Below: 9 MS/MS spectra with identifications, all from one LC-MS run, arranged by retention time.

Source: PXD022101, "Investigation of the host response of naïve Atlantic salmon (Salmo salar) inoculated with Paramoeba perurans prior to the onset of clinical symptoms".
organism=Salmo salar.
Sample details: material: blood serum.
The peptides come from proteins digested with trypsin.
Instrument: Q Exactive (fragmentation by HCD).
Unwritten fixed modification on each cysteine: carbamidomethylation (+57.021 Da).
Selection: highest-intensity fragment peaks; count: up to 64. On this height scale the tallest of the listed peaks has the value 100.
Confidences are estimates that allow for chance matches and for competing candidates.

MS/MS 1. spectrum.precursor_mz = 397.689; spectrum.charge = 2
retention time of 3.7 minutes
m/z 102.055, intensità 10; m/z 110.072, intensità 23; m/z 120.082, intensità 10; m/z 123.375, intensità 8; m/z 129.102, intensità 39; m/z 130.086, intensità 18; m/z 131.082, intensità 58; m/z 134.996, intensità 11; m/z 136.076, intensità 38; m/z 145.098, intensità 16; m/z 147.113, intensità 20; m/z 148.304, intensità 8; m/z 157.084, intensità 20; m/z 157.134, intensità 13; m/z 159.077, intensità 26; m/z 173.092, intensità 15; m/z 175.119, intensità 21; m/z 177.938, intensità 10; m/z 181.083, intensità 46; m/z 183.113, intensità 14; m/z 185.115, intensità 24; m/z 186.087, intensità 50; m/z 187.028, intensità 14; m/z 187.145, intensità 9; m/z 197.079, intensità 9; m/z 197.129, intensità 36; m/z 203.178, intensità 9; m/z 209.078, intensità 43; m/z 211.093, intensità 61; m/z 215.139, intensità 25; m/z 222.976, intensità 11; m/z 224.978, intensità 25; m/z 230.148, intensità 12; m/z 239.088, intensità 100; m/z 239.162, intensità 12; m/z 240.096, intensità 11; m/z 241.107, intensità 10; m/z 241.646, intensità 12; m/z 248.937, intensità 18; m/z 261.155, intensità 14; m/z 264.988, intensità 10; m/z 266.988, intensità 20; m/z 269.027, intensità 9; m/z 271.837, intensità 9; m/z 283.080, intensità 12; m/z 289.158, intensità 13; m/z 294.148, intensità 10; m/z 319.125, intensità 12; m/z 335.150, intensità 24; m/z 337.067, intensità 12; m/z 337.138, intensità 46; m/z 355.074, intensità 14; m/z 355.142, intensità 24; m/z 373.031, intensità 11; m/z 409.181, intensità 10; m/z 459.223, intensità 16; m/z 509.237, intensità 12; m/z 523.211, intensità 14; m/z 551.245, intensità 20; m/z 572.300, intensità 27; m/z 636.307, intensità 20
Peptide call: SALNDM[+15.9949]K
ID confidence: 0.90
Also possible: none
PTMs: oxidation on M6
Annotation:
| m/z | ion |
|---|---|
| 131.082 | a2 |
| 129.102 | y1-18 |
| 572.300 | y5-64 |
| 159.077 | b2 |
| 636.307 | y5 |
| 147.113 | y1 |
| 130.086 | y1-17 |
| 459.223 | y4-64 |
| 523.211 | y4 |
| 230.148 | y2-64 |
| 409.181 | y3 |
| 294.148 | y2 |

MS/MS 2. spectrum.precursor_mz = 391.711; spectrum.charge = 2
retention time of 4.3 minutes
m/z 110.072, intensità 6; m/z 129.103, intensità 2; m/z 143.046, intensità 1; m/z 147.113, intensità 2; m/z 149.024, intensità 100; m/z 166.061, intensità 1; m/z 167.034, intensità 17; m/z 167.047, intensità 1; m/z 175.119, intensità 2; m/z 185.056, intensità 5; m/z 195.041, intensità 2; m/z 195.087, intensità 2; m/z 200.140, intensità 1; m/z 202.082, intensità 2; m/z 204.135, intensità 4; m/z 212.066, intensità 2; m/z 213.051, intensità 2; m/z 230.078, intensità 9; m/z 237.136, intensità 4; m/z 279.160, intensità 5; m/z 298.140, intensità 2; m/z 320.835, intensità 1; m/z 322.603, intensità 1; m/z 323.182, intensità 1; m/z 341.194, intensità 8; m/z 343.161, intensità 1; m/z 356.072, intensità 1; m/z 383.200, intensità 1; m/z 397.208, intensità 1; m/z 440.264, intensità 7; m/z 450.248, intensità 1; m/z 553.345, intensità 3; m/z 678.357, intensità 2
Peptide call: DNIVHGK
ID confidence: 0.99
Also possible: none
PTMs: none
Annotation:
| m/z | ion |
|---|---|
| 230.078 | b2 |
| 341.194 | y3 |
| 440.264 | y4 |
| 110.072 | immonium H |
| 204.135 | y2 |
| 553.345 | y5 |
| 202.082 | a2 |
| 213.051 | b2-17 |
| 212.066 | b2-18 |
| 147.113 | y1 |
| 129.103 | y1-18 |
| 383.200 | prec-17^2+ |
| 323.182 | y3-18 |
| 343.161 | b3 |

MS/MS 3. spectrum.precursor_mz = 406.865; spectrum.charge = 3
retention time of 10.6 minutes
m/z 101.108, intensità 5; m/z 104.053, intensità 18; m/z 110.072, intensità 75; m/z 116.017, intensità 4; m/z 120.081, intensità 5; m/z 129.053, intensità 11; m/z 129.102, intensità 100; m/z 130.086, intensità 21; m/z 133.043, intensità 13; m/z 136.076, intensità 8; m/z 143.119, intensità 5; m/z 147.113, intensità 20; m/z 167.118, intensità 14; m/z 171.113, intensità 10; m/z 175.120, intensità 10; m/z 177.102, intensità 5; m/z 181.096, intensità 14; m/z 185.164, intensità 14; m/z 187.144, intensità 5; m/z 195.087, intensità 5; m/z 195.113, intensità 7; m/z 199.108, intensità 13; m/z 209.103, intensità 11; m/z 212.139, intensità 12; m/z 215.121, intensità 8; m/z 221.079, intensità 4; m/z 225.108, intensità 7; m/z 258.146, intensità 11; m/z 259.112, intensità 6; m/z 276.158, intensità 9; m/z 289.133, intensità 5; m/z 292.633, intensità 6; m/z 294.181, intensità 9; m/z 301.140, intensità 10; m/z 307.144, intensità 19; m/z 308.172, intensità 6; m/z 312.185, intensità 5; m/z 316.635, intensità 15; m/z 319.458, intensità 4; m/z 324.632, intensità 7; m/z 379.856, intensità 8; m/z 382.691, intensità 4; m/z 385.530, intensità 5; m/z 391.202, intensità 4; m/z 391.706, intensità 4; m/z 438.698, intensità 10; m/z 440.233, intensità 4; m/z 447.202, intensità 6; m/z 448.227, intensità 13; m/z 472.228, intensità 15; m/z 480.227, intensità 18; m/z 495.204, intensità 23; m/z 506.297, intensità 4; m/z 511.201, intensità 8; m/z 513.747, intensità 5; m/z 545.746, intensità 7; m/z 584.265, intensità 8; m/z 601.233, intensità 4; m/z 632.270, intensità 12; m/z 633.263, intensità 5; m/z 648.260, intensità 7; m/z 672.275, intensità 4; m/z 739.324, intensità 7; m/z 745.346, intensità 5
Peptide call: KM[+15.9949]PTIHGMCK
ID confidence: 0.98
Also possible: none
PTMs: oxidation on M2
Annotation:
| m/z | ion |
|---|---|
| 129.102 | y1-18 |
| 110.072 | immonium H |
| 495.204 | y4 |
| 130.086 | y1-17 |
| 147.113 | y1 |
| 307.144 | y2 |
| 104.053 | immonium M |
| 472.228 | y8^2+ |
| 316.635 | y5^2+ |
| 133.043 | immonium C(cam) |
| 212.139 | b2-64 |
| 632.270 | y5 |
| 545.746 | y9^2+ |
| 308.172 | IHG internal |
| 259.112 | b2-17 |
| 101.108 | a1 |
| 745.346 | y6 |
| 513.747 | y9-64^2+ |
| 289.133 | y2-18 |
| 385.530 | prec-64^3+ |
| 391.202 | b7^2+ |
| 382.691 | b7-17^2+ |

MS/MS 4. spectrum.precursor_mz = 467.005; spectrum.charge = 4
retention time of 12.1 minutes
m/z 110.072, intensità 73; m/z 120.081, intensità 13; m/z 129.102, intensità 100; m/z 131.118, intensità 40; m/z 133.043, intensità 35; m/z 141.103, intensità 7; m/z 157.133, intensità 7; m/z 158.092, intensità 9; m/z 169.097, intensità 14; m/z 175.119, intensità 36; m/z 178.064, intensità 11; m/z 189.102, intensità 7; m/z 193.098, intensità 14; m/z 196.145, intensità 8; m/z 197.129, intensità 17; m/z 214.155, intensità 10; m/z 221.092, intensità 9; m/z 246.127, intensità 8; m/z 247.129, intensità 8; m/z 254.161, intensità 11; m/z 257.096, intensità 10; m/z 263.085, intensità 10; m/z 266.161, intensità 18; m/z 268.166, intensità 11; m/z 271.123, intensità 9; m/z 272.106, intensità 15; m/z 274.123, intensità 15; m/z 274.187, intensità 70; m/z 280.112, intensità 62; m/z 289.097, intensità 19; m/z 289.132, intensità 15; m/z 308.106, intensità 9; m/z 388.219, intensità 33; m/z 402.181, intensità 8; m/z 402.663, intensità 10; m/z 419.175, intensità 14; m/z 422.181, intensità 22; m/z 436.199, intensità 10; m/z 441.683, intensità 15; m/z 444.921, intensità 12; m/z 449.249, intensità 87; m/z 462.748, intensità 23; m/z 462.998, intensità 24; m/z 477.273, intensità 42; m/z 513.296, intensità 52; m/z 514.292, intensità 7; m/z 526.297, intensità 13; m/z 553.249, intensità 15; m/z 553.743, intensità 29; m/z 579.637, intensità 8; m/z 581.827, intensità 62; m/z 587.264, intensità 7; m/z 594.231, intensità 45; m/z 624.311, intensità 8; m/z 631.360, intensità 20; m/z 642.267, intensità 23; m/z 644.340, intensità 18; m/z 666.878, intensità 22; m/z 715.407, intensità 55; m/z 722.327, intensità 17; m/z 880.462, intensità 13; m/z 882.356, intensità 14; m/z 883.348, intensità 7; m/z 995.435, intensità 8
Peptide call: KCFPAVHKPRPSGEVR
ID confidence: 0.99
Also possible: none
PTMs: only the fixed ones
Organism: Salmo salar
Annotation:
| m/z | ion |
|---|---|
| 449.249 | y8^2+ |
| 110.072 | immonium H |
| 274.187 | y2 |
| 280.112 | CF-28 internal |
| 581.827 | y10^2+ |
| 715.407 | y13^2+ |
| 513.296 | y9^2+ |
| 477.273 | y13^3+ |
| 175.119 | y1 |
| 133.043 | immonium C(cam) |
| 388.219 | y10^3+ |
| 462.998 | prec-17^4+ isotope |
| 462.748 | prec-17^4+ |
| 666.878 | y12^2+ |
| 631.360 | y11^2+ |
| 644.340 | y6 |
| 266.161 | HK internal |
| 272.106 | b2-17 |
| 289.132 | b2 |
| 169.097 | PA internal |
| 419.175 | b3-17 |
| 526.297 | y14^3+ |
| 880.462 | y8-17 |
| 120.081 | immonium F |
| 444.921 | y12^3+ |
| 268.166 | PAV internal |
| 254.161 | PR internal |
| 436.199 | b3 |
| 158.092 | y1-17 |
| 271.123 | b2-18 |
| 308.106 | CF internal |
| 624.311 | PRPSGE internal |
| 579.637 | y15^3+ |
| 587.264 | b5-17 |
| 141.103 | PA-28 internal |
Apparently also in the isolation window: LCQLCKGDCSR, charge 3, m/z 466.21; its peaks: b2 274.123, b3 402.181, y3 422.181, y5 594.231, y6 722.327, y7 882.356, y8 995.435

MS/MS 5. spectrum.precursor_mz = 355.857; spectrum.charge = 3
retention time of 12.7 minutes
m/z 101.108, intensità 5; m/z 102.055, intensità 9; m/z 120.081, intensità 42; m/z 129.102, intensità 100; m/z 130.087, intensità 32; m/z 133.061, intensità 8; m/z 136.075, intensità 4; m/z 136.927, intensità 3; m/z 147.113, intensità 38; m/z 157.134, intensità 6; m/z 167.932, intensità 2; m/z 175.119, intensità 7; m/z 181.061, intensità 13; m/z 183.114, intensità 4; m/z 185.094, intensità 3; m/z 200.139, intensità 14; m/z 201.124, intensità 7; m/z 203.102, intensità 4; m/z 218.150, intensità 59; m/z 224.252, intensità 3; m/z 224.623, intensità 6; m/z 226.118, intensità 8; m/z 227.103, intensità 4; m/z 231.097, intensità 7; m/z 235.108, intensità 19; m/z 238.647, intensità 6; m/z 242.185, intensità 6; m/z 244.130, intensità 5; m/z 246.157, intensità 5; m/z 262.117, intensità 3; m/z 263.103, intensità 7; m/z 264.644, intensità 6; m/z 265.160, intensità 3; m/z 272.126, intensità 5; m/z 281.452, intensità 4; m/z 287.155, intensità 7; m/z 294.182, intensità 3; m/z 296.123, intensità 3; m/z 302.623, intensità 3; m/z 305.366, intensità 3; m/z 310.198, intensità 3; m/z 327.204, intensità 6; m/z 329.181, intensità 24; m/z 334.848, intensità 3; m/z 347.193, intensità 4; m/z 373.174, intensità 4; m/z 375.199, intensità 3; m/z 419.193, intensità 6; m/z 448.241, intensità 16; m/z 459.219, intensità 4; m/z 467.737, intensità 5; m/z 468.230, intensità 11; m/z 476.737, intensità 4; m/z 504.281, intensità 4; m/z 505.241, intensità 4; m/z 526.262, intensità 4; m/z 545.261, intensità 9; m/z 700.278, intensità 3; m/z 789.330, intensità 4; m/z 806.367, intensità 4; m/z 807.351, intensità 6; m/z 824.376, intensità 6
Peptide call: LKDFNTEAK
ID confidence: 0.99
Also possible: none
PTMs: none
Organism: Salmo salar
Annotation:
| m/z | ion |
|---|---|
| 129.102 | y1-18 |
| 218.150 | y2 |
| 120.081 | immonium F |
| 147.113 | y1 |
| 130.087 | y1-17 |
| 329.181 | y3-18 |
| 235.108 | DF-28 internal |
| 448.241 | y4 |
| 200.139 | y2-18 |
| 468.230 | y8-17^2+ |
| 102.055 | immonium E |
| 545.261 | y5-17 |
| 263.103 | DF internal |
| 231.097 | TE internal |
| 201.124 | y2-17 |
| 807.351 | y7-17 |
| 224.623 | y4^2+ |
| 242.185 | b2 |
| 824.376 | y7 |
| 244.130 | b4-17^2+ |
| 467.737 | y8-18^2+ |
| 101.108 | immonium K |
| 203.102 | TE-28 internal |
| 476.737 | y8^2+ |
| 806.367 | y7-18 |
| 347.193 | y3 |
| 505.241 | KDFN internal |
| 504.281 | b4 |
| 262.117 | FN internal |

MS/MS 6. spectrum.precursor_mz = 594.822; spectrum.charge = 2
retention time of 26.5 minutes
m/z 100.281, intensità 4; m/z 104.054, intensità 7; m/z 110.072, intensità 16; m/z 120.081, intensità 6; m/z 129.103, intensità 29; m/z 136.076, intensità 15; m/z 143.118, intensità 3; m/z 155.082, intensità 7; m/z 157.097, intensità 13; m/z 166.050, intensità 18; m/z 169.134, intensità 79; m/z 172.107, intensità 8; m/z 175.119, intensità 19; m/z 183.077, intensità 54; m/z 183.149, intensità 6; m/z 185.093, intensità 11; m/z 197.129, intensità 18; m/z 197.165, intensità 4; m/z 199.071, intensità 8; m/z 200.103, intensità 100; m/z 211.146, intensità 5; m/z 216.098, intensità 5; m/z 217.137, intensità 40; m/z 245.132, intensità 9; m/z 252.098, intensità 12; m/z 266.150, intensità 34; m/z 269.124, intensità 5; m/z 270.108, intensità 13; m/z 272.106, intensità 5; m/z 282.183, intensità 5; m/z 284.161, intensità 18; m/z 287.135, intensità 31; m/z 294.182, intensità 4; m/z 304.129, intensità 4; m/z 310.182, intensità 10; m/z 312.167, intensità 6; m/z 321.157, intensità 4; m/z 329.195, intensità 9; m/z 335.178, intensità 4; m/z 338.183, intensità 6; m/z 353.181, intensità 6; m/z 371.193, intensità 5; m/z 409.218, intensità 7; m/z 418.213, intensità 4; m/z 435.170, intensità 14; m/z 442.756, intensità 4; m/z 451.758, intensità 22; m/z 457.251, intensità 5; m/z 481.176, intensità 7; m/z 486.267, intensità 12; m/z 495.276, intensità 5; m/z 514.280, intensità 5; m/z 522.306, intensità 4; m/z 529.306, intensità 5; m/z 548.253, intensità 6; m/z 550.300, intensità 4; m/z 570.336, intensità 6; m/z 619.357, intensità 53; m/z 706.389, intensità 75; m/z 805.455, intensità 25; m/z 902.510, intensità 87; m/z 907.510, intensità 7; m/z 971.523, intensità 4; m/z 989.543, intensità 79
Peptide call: AQSPVSPLAYR
ID confidence: 0.99
Also possible: none
PTMs: none
Organism: Salmo salar
Annotation:
| m/z | ion |
|---|---|
| 200.103 | b2 |
| 902.510 | y8 |
| 989.543 | y9 |
| 169.134 | PV-28 internal |
| 706.389 | y6 |
| 183.077 | b2-17 |
| 619.357 | y5 |
| 266.150 | SPV-18 internal |
| 287.135 | b3 |
| 805.455 | y7 |
| 451.758 | y8^2+ |
| 175.119 | y1 |
| 197.129 | PV internal |
| 284.161 | SPV internal |
| 136.076 | immonium Y |
| 157.097 | SP-28 internal |
| 270.108 | b3-17 |
| 486.267 | y9-18^2+ |
| 185.093 | SP internal |
| 310.182 | y5^2+ |
| 172.107 | a2 |
| 409.218 | y3 |
| 338.183 | y2 |
| 183.149 | PL-28 internal |
| 371.193 | SPVS internal |
| 269.124 | b3-18 |
| 216.098 | QS internal |
| 495.276 | y9^2+ |
| 211.146 | PL internal |
| 282.183 | PLA internal |
| 971.523 | y9-18 |
| 522.306 | y4 |
| 550.300 | y10-18^2+ |
| 321.157 | y2-17 |
| 442.756 | y8-18^2+ |

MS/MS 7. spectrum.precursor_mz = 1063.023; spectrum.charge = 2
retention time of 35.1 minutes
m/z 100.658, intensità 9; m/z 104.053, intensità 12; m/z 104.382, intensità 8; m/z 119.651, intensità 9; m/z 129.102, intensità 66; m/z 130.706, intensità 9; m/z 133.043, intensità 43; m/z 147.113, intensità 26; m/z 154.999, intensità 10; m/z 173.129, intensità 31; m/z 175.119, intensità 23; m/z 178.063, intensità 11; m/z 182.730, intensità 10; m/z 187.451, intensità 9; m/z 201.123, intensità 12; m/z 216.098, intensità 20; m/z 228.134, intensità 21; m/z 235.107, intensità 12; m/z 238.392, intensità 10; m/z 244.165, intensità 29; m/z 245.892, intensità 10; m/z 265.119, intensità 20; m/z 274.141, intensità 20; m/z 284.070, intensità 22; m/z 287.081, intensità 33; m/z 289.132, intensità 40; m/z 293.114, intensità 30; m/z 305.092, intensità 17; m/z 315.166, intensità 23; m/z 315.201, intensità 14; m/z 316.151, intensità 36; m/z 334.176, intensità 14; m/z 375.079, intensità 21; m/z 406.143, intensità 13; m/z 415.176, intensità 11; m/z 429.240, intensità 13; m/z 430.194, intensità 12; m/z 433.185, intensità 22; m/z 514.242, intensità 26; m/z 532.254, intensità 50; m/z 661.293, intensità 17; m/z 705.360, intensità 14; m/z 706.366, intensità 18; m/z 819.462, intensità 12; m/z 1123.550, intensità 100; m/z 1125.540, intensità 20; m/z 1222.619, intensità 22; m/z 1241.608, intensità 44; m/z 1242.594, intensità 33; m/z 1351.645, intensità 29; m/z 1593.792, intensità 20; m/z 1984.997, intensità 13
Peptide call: GSCKVEIEVPQSCSYILR
ID confidence: 0.90
Also possible: none
PTMs: only the fixed ones
Organism: Salmo salar
Annotation:
| m/z | ion |
|---|---|
| 1123.550 | y9 |
| 532.254 | b5 |
| 133.043 | immonium C(cam) |
| 287.081 | b3-18 |
| 514.242 | b5-18 |
| 175.119 | y1 |
| 1222.619 | y10 |
| 433.185 | b4 |
| 1593.792 | y13 |
| 305.092 | b3 |
| 661.293 | b6 |
| 415.176 | b4-18 |

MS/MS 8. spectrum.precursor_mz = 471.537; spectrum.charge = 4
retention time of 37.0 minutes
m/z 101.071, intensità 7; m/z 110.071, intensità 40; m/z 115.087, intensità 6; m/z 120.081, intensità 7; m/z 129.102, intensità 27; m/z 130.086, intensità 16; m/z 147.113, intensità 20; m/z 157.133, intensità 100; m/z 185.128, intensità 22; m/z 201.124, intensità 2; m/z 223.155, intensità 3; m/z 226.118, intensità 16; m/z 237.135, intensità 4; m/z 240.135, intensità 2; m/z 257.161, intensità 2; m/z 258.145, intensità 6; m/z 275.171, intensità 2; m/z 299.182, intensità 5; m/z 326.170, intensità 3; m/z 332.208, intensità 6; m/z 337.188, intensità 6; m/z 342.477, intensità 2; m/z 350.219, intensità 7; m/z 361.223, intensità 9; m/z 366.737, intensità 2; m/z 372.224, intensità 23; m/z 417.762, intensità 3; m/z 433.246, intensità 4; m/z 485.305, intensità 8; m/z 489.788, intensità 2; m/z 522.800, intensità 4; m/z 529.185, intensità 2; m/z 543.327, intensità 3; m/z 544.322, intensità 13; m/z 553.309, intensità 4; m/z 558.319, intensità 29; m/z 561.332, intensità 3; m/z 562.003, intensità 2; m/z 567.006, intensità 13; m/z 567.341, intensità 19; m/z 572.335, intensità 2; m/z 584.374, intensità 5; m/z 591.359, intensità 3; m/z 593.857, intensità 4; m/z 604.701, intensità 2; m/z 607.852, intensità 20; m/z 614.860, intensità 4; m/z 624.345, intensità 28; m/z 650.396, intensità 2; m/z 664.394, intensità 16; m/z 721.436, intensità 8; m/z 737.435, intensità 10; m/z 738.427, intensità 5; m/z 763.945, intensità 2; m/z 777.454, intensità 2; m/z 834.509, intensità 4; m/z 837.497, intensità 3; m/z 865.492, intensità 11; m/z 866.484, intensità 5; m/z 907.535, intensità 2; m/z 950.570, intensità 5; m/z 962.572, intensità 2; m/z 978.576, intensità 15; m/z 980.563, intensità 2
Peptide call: ALAARPLDIQLHVLPQK
ID confidence: 0.99
Also possible: none
PTMs: none
Organism: Salmo salar
Annotation:
| m/z | ion |
|---|---|
| 157.133 | a2 |
| 110.071 | immonium H |
| 129.102 | y1-18 |
| 372.224 | y3 |
| 185.128 | b2 |
| 147.113 | y1 |
| 567.341 | y5-17 |
| 130.086 | y1-17 |
| 226.118 | PQ internal |
| 567.006 | y15^3+ |
| 361.223 | y6^2+ |
| 721.436 | y6 |
| 485.305 | y4 |
| 101.071 | immonium Q |
| 350.219 | LHV internal |
| 258.145 | y2-17 |
| 584.374 | y5 |
| 299.182 | AAR internal |
| 237.135 | HV internal |
| 834.509 | y7 |
| 543.327 | y14^3+ |
| 417.762 | y7^2+ |
| 326.170 | PLD internal |
| 275.171 | y2 |
| 962.572 | y8 |
| 257.161 | y2-18 |
| 604.701 | y16^3+ |

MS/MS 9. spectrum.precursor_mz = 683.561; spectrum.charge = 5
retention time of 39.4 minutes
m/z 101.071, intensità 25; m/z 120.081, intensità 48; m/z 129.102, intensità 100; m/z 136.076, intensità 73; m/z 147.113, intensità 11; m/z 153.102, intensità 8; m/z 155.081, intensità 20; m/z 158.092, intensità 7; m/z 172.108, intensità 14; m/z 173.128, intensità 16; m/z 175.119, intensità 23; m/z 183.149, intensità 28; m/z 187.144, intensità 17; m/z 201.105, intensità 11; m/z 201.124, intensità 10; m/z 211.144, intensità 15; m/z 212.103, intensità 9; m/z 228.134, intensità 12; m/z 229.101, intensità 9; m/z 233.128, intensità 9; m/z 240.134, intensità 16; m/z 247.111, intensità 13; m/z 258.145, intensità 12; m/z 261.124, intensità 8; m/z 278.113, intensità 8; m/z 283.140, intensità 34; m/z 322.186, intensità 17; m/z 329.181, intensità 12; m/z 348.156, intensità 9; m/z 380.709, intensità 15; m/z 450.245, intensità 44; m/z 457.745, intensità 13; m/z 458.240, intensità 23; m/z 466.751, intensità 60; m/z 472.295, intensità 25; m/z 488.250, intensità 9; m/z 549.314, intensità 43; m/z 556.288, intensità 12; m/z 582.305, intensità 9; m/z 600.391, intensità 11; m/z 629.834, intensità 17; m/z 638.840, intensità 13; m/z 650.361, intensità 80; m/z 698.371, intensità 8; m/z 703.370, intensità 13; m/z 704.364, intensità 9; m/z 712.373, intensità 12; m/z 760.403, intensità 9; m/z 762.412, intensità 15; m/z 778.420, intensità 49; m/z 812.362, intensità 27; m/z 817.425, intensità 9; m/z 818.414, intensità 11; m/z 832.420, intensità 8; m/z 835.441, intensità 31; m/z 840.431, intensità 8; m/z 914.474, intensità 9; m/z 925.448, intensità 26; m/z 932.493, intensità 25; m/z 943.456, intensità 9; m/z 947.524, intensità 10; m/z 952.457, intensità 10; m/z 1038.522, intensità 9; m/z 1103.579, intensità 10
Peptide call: KVMIKPYSPMTFVQTDKPIYNPGQTVQFR
ID confidence: 0.90
Also possible: none
PTMs: none
Organism: Salmo salar
Annotation:
| m/z | ion |
|---|---|
| 650.361 | y5 |
| 136.076 | immonium Y |
| 466.751 | y8^2+ |
| 778.420 | y6 |
| 120.081 | immonium F |
| 450.245 | y3 |
| 549.314 | y4 |
| 283.140 | PGQ internal |
| 835.441 | y7 |
| 101.071 | immonium Q |
| 932.493 | y8 |
| 472.295 | b4 |
| 175.119 | y1 |
| 458.240 | y8-17^2+ |
| 155.081 | PG internal |
| 629.834 | b11-18^2+ |
| 322.186 | y2 |
| 173.128 | TV-28 internal |
| 211.144 | b2-17 |
| 380.709 | y6-18^2+ |
| 457.745 | y8-18^2+ |
| 703.370 | b12-18^2+ |
| 638.840 | b11^2+ |
| 228.134 | VQ internal |
| 329.181 | VQT internal |
| 712.373 | b12^2+ |
| 818.414 | y7-17 |
| 201.105 | PM-28 internal |
| 600.391 | b5 |
| 201.124 | TV internal |
| 212.103 | NP internal |
| 229.101 | PM internal |
| 760.403 | y6-18 |
| 233.128 | PY-28 internal |
| 488.250 | PIYN internal |
| 348.156 | PYS internal |
| 817.425 | y7-18 |
| 278.113 | YN internal |
| 261.124 | PY internal |
| 158.092 | y1-17 |